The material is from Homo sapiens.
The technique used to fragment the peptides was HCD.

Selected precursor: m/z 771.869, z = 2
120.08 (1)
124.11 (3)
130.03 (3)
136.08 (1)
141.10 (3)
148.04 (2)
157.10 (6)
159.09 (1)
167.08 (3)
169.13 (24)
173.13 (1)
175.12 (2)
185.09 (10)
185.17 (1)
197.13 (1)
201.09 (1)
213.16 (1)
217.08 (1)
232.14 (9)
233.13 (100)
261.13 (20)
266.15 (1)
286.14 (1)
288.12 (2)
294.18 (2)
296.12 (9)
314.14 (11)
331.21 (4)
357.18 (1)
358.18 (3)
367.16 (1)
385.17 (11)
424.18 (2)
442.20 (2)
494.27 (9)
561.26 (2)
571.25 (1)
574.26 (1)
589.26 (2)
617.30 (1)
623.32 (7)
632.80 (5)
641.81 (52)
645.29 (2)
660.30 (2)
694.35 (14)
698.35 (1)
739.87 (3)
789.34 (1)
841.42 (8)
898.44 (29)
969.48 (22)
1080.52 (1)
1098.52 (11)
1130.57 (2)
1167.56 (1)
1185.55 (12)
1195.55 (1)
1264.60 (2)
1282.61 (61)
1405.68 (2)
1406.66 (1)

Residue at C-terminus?
R (arginine).

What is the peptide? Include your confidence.
M[Oxidation]LPSEAGFAEYVGR
Confidence in the match: near certain

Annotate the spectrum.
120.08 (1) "imm F"
124.11 (3) "none"
130.03 (3) "none"
136.08 (1) "imm Y"
141.10 (3) "none"
148.04 (2) "none"
157.10 (6) "VG internal"
159.09 (1) "none"
167.08 (3) "PS-H2O internal"
169.13 (24) "none"
173.13 (1) "none"
175.12 (2) "y1+"
185.09 (10) "PS internal"
185.17 (1) "none"
197.13 (1) "b2-CH4SO+"
201.09 (1) "EA internal"
213.16 (1) "none"
217.08 (1) "SE internal"
232.14 (9) "y2+"
233.13 (100) "a2+"
261.13 (20) "b2+"
266.15 (1) "none"
286.14 (1) "none"
288.12 (2) "SEA internal"
294.18 (2) "b3-CH4SO+"
296.12 (9) "PSE-H2O internal"
314.14 (11) "PSE internal"
331.21 (4) "y3+"
357.18 (1) "none"
358.18 (3) "b3+"
367.16 (1) "none"
385.17 (11) "PSEA internal"
424.18 (2) "none"
442.20 (2) "PSEAG internal"
494.27 (9) "y4+"
561.26 (2) "none"
571.25 (1) "none"
574.26 (1) "b5+"
589.26 (2) "PSEAGF internal"
617.30 (1) "a6+"
623.32 (7) "y5+"
632.80 (5) "y12-H2O++"
641.81 (52) "y12++"
645.29 (2) "b6+"
660.30 (2) "none"
694.35 (14) "y6+"
698.35 (1) "y13++"
739.87 (3) "p-CH4SO++"
789.34 (1) "none"
841.42 (8) "y7+"
898.44 (29) "y8+"
969.48 (22) "y9+"
1080.52 (1) "y10-H2O+"
1098.52 (11) "y10+"
1130.57 (2) "none"
1167.56 (1) "none"
1185.55 (12) "y11+"
1195.55 (1) "none"
1264.60 (2) "y12-H2O+"
1282.61 (61) "y12+"
1405.68 (2) "none"
1406.66 (1) "none"

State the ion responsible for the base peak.
What appears at m/z 233.13 is a2+, namely the first 2 residues (ML), charge 1+, minus CO.

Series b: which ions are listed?
b2, b3, b5 and b6.

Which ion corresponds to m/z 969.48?
Assignment for m/z 969.48: y9+, i.e. the last 9 residues (AGFAEYVGR), charge 1+.